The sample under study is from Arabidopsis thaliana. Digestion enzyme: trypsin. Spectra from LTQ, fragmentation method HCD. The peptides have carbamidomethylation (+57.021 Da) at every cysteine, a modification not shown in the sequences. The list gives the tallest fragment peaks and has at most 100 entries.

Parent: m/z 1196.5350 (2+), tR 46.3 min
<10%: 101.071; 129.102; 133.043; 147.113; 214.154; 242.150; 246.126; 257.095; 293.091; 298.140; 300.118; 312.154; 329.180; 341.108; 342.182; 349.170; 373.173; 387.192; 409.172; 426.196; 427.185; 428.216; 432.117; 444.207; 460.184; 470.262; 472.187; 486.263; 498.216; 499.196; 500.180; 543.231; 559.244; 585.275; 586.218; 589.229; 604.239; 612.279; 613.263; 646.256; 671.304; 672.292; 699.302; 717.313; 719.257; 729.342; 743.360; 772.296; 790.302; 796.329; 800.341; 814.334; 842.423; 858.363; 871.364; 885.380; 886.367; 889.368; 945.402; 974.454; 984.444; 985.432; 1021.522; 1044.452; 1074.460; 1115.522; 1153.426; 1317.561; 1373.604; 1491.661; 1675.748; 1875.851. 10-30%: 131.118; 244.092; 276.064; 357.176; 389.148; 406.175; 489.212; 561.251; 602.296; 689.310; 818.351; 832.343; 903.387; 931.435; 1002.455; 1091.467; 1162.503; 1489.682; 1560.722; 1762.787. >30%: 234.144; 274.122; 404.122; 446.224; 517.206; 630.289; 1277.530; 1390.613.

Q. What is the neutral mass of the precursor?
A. 2391.055 Da, obtained as 2 × (m/z − 1.00728).

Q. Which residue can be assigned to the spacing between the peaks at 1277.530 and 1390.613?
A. With a residue mass of 113.084, leucine or isoleucine (L/I) matches the gap of 113.083.

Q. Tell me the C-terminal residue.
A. K, lysine.

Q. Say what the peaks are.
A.
147.113  y1
234.144  y2
349.170  y3
446.224  y4
561.251  y5
689.310  y6
818.351  y7
931.435  y8
1091.467  y9
1162.503  y10
1277.530  y11
1390.613  y12
1489.682  y13
1560.722  y14
1675.748  y15
1762.787  y16
1875.851  y17
274.122  b2
389.148  b3
517.206  b4
630.289  b5
832.343  b7
903.387  b8
1002.455  b9
129.102  y1-H2O
428.216  y4-H2O
671.304  y6-H2O
800.341  y7-H2O
499.196  b4-H2O
500.180  b4-NH3
612.279  b5-H2O
613.263  b5-NH3
814.334  b7-H2O
885.380  b8-H2O
886.367  b8-NH3
984.444  b9-H2O
985.432  b9-NH3
246.126  a2
489.212  a4
602.296  a5
974.454  a9
214.154  internal-QI-CO
242.150  internal-QI
244.092  internal-DQ
276.064  internal-CD
300.118  internal-PDS
329.180  internal-QIS
357.176  internal-DQI
373.173  internal-SDAV
404.122  internal-CDQ
444.207  internal-DQIS
460.184  internal-LDAC
101.071  imm(Q)
133.043  imm(C(cam))

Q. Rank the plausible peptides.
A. LCDQISDAVLDACLEQDPDSK 99%

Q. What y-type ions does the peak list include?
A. y1, y2, y3, y4, y5, y6, y7, y8, y9, y10, y11, y12, y13, y14, y15, y16 and y17.

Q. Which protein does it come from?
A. S-adenosylmethionine synthase 1 (SAM1, P23686), residues 19 to 39; number of other genes with the same peptide: 3.

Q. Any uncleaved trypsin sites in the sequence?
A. None were missed.

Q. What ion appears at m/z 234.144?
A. m/z 234.144 = y2; the last 2 residues (SK), charge 1+.